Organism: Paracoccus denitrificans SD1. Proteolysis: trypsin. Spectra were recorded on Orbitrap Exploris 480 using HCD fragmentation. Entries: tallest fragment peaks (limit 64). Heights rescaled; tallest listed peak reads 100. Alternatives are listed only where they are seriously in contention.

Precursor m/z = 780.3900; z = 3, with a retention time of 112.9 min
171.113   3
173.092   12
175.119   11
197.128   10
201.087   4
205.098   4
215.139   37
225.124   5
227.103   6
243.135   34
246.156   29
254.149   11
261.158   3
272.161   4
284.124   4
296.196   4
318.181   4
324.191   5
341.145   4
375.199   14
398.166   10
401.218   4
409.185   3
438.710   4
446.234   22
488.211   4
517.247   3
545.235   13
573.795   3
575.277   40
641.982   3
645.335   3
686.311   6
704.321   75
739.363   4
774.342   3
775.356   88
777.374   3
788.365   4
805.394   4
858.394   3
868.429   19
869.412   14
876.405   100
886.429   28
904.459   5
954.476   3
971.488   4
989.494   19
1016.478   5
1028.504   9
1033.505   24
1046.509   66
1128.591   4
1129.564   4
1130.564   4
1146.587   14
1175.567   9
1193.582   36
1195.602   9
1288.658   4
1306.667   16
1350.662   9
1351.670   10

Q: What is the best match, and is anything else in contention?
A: ELVGPENFFLFGLTAEEAEAR
Estimated probability: 0.99

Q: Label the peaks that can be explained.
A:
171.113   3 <GL internal>
173.092   12 <TA internal>
175.119   11 <y1>
197.128   10 <unknown>
201.087   4 <AE internal>
205.098   4 <FG internal>
215.139   37 <a2>
225.124   5 <b2-H2O>
227.103   6 <PE internal>
243.135   34 <b2>
246.156   29 <y2>
254.149   11 <VGP internal>
261.158   3 <FL internal>
272.161   4 <GLT internal>
284.124   4 <GPE internal>
296.196   4 <unknown>
318.181   4 <LFG internal>
324.191   5 <b3-H2O>
341.145   4 <PEN internal>
375.199   14 <y3>
398.166   10 <GPEN internal>
401.218   4 <unknown>
409.185   3 <NFF internal>
438.710   4 <y8 2+>
446.234   22 <y4>
488.211   4 <PENF internal>
517.247   3 <unknown>
545.235   13 <unknown>
573.795   3 <unknown>
575.277   40 <y5>
641.982   3 <unknown>
645.335   3 <unknown>
686.311   6 <y6-H2O>
704.321   75 <y6>
739.363   4 <b7>
774.342   3 <unknown>
775.356   88 <y7>
777.374   3 <unknown>
788.365   4 <unknown>
805.394   4 <unknown>
858.394   3 <y8-H2O>
868.429   19 <b8-H2O>
869.412   14 <b8-NH3>
876.405   100 <y8>
886.429   28 <b8>
904.459   5 <unknown>
954.476   3 <unknown>
971.488   4 <y9-H2O>
989.494   19 <y9>
1016.478   5 <b9-NH3>
1028.504   9 <y10-H2O>
1033.505   24 <b9>
1046.509   66 <y10>
1128.591   4 <b10-H2O>
1129.564   4 <b10-NH3>
1130.564   4 <b10-NH3 13C>
1146.587   14 <b10>
1175.567   9 <y11-H2O>
1193.582   36 <y11>
1195.602   9 <unknown>
1288.658   4 <y12-H2O>
1306.667   16 <y12>
1350.662   9 <b12>
1351.670   10 <b12 13C>

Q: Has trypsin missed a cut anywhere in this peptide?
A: The peptide contains none.

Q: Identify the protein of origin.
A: Alpha-1,4 glucan phosphorylase (Pden_4429, A1BAE9), residues 665 to 685.